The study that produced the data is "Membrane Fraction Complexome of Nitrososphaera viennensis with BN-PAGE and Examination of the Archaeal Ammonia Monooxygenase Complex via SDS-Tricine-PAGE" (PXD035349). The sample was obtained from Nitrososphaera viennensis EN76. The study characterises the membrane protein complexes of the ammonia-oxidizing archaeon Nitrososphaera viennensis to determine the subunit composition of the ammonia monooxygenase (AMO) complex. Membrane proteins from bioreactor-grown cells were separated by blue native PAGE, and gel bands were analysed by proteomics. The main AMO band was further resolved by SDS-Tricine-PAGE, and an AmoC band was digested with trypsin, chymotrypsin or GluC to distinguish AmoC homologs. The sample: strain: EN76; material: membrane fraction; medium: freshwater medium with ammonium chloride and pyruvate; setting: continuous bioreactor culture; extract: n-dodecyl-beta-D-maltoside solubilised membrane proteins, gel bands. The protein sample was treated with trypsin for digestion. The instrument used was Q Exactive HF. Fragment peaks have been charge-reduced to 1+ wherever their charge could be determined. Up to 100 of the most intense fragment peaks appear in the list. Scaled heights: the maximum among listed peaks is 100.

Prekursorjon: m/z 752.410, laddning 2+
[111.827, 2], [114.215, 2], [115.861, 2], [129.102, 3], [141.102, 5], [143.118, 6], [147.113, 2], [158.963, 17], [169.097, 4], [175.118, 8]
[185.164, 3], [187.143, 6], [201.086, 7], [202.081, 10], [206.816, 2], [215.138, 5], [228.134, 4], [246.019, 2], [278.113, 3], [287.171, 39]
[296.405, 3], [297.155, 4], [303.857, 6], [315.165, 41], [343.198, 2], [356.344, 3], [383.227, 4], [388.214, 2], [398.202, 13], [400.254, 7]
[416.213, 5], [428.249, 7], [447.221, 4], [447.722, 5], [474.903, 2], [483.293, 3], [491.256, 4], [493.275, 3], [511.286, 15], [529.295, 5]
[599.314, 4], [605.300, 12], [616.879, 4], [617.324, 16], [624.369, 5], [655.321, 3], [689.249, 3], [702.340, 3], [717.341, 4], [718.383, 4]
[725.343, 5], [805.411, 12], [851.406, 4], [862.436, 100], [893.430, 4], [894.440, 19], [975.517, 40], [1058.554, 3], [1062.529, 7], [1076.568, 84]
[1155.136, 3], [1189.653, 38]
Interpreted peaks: 175.118 -> y1, 491.256 -> y5, 605.300 -> y6, 718.383 -> y7, 805.411 -> y8, 862.436 -> y9, 975.517 -> y10, 1076.568 -> y11, 1189.653 -> y12, 202.081 -> b3, 315.165 -> b4, 428.249 -> b5, 529.295 -> b6, 1058.554 -> y11-H2O, 297.155 -> b4-H2O, 511.286 -> b6-H2O, 624.369 -> b7-H2O, 287.171 -> a4, 400.254 -> a5, 187.143 -> int(IT-CO), 215.138 -> int(IT), 228.134 -> int(IN)
Likeliest peptide: SGGIITIGSINSSAAR
Reliability: near certain
Mods: none
Elemental formula: C62H110N20O23
Calculated monoisotopic mass: 1502.8053 Da
Share of listed intensity explained: 70%
Bond coverage: 10 of 15
Taxon: Nitrososphaera viennensis
Neutral mass: 1502.805 Da